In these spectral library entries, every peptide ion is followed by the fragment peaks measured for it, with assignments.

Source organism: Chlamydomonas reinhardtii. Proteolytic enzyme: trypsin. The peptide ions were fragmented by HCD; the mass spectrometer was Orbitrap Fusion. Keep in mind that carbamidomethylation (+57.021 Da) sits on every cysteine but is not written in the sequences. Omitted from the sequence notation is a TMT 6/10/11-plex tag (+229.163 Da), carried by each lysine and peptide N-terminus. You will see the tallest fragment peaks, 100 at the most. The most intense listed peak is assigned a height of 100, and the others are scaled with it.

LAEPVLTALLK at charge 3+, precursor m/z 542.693
102.055:2(immonium E) 136.076:19 156.138:26 173.475:4 195.137:2 197.129:2 215.138:2 230.171:3(cleaved tag)
241.082:1 243.135:2 244.159:1 247.178:7 248.181:100 249.161:2 250.217:2 278.213:2
285.120:1 296.222:17 299.673:2 301.141:1 320.695:3 343.254:2(b1) 364.234:1 370.233:1
376.276:22(y1) 414.291:1(b2) 426.773:1 456.340:5 468.292:4 477.300:1 487.312:2 489.360:13(y2)
504.316:2 505.319:18 569.425:6 602.444:7(y3) 616.348:6 634.362:27 653.857:2 673.483:4(y4)
698.321:1 698.466:35 698.609:1 711.449:1 739.455:14(b5) 747.442:6 748.458:2 774.534:3(y5)
833.529:3 852.541:3(b6) 861.530:28 910.510:1 927.557:1 974.613:4
Conf.: secure

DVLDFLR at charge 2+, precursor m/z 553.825
102.055:2 105.500:1 116.070:2 120.081:15(immonium F) 136.076:3 156.113:2 158.092:5(y1-NH3) 173.470:13
175.119:31(y1) 204.097:2 210.026:2 228.134:2 230.170:11(cleaved tag) 233.165:2(internal FL-CO) 237.168:3 248.181:5
261.160:2(internal FL) 271.177:7(y2-NH3) 288.203:3(y2) 302.858:2 337.227:1 343.254:4 345.197:14(b1) 351.388:2
373.211:3 376.275:10 390.392:2 399.578:2 406.722:4 416.272:4(a2) 418.243:3(y3-NH3) 425.232:2
433.298:2 435.199:2 435.271:59(y3) 444.266:10(b2) 473.328:5 489.270:4(internal LDFL) 489.359:4 502.290:2
505.322:2 511.639:2 514.818:2 521.251:4 530.821:2 531.327:2 533.271:2(y4-NH3) 536.234:2
544.827:5 550.299:3(y4) 557.351:9(b3) 574.366:3 587.376:3 600.383:2 602.358:5 618.402:3
620.317:2 627.374:3 642.666:2 657.870:2 659.451:2 662.367:2 663.386:5(y5) 671.376:4
672.378:100(b4) 714.401:2 714.839:2 715.388:4 733.411:3 750.419:4 752.427:5 762.457:18(y6)
791.453:6(a5) 814.453:4 818.454:4 819.447:41(b5) 828.364:2 845.530:2 846.519:2 871.404:2
877.482:6 904.534:3(a6) 931.514:3 932.527:14(b6) 949.515:46 952.527:25 969.870:2 977.501:2
1039.509:2
Conf.: secure

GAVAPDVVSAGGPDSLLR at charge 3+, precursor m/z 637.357
108.054:1 120.080:2 159.077:3(internal SA) 169.097:2(internal AP) 173.464:2 173.483:1 175.119:5(y1) 187.107:2(internal VS)
213.087:15(internal PD) 230.170:1(cleaved tag) 266.150:2 268.164:2(internal VAP) 284.123:1(internal APD) 284.160:4 288.202:2(y2) 312.156:4(internal PDV)
350.704:5(y6++) 352.201:1 358.231:3(b2) 370.711:5 376.276:1 379.212:1(y7++) 401.284:1(y3) 406.247:4
420.246:8 457.298:11(b3) 469.780:2 480.243:1 488.320:13(y4) 500.343:2(a4) 504.290:2 513.297:2
527.332:2 528.335:50(b4) 593.316:1 603.348:3(y5) 700.400:14(y6) 739.417:4(y7-H2O) 740.415:100(b6) 757.421:19(y7)
796.432:2(y8-H2O) 797.419:2(y8-NH3) 811.491:4(a7) 814.443:65(y8) 838.490:2 839.484:52(b7) 862.421:1 880.446:1
885.481:25(y9) 938.549:7(b8) 948.315:1 954.496:3(y10-H2O) 972.512:56(y10) 1007.580:2(b9-H2O) 1025.563:1 1053.571:1(y11-H2O)
1071.582:10(y11) 1089.575:1 1118.664:1 1209.564:2
Conf.: secure